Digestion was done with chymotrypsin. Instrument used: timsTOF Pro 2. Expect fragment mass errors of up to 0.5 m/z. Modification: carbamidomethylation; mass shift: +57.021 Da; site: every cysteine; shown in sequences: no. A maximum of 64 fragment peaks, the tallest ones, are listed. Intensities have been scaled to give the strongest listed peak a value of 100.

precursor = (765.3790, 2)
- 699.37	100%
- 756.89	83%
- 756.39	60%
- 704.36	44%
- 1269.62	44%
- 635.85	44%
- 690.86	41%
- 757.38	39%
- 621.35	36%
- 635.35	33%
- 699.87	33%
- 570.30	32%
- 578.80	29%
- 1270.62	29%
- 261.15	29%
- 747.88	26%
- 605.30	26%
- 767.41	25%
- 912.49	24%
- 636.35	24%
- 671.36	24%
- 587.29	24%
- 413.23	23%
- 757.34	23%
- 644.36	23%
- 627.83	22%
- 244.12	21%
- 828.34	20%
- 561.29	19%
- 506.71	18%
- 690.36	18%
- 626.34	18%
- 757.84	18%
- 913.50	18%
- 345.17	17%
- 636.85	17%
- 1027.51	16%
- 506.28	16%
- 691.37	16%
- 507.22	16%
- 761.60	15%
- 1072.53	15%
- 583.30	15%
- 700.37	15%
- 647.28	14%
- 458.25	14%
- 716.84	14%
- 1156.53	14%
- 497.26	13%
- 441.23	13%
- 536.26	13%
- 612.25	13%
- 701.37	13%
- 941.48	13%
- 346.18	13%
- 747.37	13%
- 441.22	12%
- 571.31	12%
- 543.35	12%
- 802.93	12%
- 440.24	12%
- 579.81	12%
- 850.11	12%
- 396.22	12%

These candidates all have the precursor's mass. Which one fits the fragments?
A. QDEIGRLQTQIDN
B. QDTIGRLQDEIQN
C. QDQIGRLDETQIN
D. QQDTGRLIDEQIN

The peptide is QDTIGRLQDEIQN (B).

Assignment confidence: 0.99
Annotation: [(261.15, "y2+"), (1072.53, "y9+"), (244.12, "b2+"), (345.17, "b3+"), (458.25, "b4+"), (671.36, "b6+"), (912.49, "b8+"), (1027.51, "b9+"), (1156.53, "b10+"), (1269.62, "b11+"), (635.35, "b11++"), (699.37, "b12++"), (440.24, "b4-H2O+"), (441.23, "b4-NH3+"), (497.26, "b5-H2O+"), (767.41, "b7-NH3+"), (756.39, "p-H2O++"), (913.50, "b8+ isotope"), (1270.62, "b11+ isotope")]